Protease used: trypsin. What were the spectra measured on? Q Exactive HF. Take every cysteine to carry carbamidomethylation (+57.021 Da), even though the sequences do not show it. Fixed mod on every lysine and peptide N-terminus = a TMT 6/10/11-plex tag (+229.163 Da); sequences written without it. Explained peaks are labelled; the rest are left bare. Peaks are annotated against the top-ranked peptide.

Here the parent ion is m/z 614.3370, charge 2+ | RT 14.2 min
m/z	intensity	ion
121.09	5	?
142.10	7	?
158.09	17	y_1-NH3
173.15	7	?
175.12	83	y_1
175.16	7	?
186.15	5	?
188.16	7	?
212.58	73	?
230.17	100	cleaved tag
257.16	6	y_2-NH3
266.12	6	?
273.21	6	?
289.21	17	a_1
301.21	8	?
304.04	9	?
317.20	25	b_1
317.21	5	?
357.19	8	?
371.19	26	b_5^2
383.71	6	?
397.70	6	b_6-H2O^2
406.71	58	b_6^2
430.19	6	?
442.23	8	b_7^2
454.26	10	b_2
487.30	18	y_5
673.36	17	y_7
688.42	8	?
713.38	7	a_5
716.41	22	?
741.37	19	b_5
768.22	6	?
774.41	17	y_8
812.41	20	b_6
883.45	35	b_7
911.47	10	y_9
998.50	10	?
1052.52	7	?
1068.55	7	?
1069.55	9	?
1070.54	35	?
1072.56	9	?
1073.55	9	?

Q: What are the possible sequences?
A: SHTGEAAAVR
Assignment confidence: 99%
Alternative assignments: none

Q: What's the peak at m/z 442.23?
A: The peak at m/z 442.23 is b_7^2: the first 7 residues (SHTGEAA), charge 2+.